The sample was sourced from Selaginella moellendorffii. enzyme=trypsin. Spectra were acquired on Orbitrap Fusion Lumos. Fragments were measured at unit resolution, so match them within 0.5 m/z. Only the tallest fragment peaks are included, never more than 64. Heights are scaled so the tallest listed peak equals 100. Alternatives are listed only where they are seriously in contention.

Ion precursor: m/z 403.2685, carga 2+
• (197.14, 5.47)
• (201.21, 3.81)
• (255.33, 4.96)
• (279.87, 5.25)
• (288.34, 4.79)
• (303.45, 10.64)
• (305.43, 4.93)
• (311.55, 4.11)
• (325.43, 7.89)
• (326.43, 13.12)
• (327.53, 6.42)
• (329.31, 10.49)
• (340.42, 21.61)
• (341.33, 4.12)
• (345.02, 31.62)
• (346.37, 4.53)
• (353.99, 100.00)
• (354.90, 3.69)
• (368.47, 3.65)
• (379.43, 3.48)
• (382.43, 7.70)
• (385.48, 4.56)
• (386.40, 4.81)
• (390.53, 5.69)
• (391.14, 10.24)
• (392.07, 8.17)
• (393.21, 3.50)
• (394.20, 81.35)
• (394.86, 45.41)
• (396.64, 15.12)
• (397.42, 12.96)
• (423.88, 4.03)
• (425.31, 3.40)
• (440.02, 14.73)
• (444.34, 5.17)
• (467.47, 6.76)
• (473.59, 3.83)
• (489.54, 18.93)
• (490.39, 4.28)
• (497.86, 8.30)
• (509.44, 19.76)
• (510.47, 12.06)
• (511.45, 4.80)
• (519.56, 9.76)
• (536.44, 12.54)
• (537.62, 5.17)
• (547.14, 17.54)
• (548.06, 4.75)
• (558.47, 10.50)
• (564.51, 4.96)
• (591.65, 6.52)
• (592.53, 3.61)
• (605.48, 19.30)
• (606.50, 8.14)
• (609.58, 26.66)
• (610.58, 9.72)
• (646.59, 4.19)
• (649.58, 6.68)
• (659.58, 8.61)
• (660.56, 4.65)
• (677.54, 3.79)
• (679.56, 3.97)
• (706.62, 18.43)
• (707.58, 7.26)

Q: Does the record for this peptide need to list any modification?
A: No reportable modification.

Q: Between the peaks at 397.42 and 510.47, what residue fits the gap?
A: Gap: 113.05 | Match: leucine or isoleucine (L/I) | Residue mass: 113.08

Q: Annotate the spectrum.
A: y6++ 353.99 | p-H2O++ 394.20 | y5 609.58 | y6 706.62 | y3 397.42 | y4 510.47 | y5 13C 610.58 | b6 659.58 | y6 13C 707.58 | y4 13C 511.45 | b6 13C 660.56

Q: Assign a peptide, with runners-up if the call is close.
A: VPVLIHK
ID confidence: secure

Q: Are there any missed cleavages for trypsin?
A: None were missed.